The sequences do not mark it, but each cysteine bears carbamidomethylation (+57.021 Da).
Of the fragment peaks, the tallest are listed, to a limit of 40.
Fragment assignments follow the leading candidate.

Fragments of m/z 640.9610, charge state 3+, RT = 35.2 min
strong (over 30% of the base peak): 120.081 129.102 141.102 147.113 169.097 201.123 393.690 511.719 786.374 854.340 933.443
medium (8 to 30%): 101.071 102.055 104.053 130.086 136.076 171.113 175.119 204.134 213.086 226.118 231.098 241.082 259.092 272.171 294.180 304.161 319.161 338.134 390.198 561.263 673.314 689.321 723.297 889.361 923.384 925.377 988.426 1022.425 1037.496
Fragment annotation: {"101.071": "imm. Q", "102.055": "imm. E", "120.081": "imm. F", "175.119": "y1", "226.118": "b2-NH3", "304.161": "y2", "393.690": "y7(2+)", "561.263": "y5", "689.321": "y6", "786.374": "y7", "889.361": "b8", "933.443": "y8", "988.426": "b9"}
Proposed peptide: NKDNSSNEVFPQGAEER
Chance of being right: 0.90
Mods: none
Calculated mass: 1919.8609 Da
Precursor error: +0.1 ppm
Matched intensity: 39%
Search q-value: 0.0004
Species: Homo sapiens
Measured neutral mass: 1919.861 Da

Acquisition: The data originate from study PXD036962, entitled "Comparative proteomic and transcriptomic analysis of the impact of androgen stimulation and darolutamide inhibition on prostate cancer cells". Organism(s): Homo sapiens. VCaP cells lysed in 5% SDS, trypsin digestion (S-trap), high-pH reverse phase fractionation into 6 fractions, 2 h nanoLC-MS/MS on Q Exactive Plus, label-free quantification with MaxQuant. Proteins were proteolysed with trypsin. Acquired on Q Exactive Plus with HCD.